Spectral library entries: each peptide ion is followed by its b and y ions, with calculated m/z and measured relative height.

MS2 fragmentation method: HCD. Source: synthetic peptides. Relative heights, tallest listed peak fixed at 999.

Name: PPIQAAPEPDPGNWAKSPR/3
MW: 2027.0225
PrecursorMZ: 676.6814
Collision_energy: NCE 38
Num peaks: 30
175.119 110 y1
195.113 50 b2
272.172 190 y2
308.197 180 b3
359.204 350 y3
372.711 70 y6^2
429.733 80 y7^2
436.255 400 b4
458.243 130 y8^2
487.299 380 y4
506.770 829 y9^2
507.293 669 b5
558.336 659 y5
564.283 20 y10^2
578.330 999 b6
612.810 70 y11^2
675.382 30 b7
744.415 380 y6
761.376 10 y14^2
804.425 549 b8
858.458 190 y7
860.924 10 y16^2
915.480 370 y8
917.466 30 y17^2
1012.532 729 y9
1016.505 390 b10
1127.559 40 y10
1224.612 70 y11
1284.622 20 b13
1450.707 20 y13

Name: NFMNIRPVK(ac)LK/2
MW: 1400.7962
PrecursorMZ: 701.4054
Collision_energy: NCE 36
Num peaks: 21
147.113 509 y1
260.197 270 y2
262.119 629 b2
393.159 320 b3
430.302 220 y3
505.329 30 y8^2
507.202 90 b4
570.850 120 y9^2
571.811 20 b9^2
620.286 40 b5
626.424 250 y5
644.384 220 y10^2
776.387 210 b6
782.525 290 y6
895.609 200 y7
972.508 250 b8
1009.652 629 y8
1140.692 999 y9
1142.614 420 b9
1255.698 120 b10
1287.761 30 y10

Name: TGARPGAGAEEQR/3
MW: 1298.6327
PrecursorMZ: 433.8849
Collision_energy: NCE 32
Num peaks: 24
159.076 70 b2
175.119 120 y1
303.178 240 y2
306.167 30 b7^2
316.654 10 y5^2
334.677 30 b8^2
370.196 10 b9^2
386.215 40 b4
432.220 180 y3
457.720 60 y9^2
535.771 30 y10^2
540.289 50 b6
561.263 230 y4
563.268 20 b12^2
571.289 310 y11^2
599.800 999 y12^2
611.326 60 b7
632.300 70 y5
668.347 140 b8
689.321 90 y6
739.385 60 b9
817.380 20 y8
868.427 30 b10
914.433 130 y9